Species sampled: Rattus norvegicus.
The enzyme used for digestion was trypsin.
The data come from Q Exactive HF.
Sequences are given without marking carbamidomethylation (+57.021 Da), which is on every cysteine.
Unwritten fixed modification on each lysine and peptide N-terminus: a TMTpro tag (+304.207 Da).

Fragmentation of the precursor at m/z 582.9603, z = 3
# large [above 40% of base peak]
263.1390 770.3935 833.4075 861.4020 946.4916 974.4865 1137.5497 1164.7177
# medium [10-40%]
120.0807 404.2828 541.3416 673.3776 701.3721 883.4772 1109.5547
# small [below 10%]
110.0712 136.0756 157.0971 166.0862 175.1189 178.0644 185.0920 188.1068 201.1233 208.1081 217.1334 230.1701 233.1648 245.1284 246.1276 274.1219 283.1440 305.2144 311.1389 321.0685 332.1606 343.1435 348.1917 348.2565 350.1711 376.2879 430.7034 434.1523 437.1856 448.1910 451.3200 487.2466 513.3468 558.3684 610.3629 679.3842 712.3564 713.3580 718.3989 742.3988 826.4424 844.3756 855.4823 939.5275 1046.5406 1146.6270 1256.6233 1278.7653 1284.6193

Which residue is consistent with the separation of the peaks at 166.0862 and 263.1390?
Gap of 97.0528 observed, consistent with residue mass 97.0528 for proline (P).

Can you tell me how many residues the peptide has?
Length: 11 residues.

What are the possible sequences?
VHCCLYFISPF
Confidence: very strong, 99%

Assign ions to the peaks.
ion	m/z
immonium H	110.0712
immonium F	120.0807
immonium Y	136.0756
int SP-CO	157.0971
y1	166.0862
int SP	185.0920
int IS	201.1233
y2-H2O	245.1284
int CL-CO	246.1276
y2	263.1390
int CL	274.1219
int YF-CO	283.1440
cleaved tag	305.2144
int YF	311.1389
int CC	321.0685
y3-H2O	332.1606
int FIS	348.1917
y3	350.1711
a1	376.2879
b1	404.2828
int CCL	434.1523
int CLY	437.1856
a2	513.3468
b2	541.3416
a3	673.3776
b3	701.3721
a4	833.4075
b4	861.4020
a5	946.4916
b5	974.4865
a6	1109.5547
b6	1137.5497
a7	1256.6233
b7	1284.6193

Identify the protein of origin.
Septin-1 (Septin1, Q5EB96), residues 134 to 144 (not unique: other genes encoding it, 4).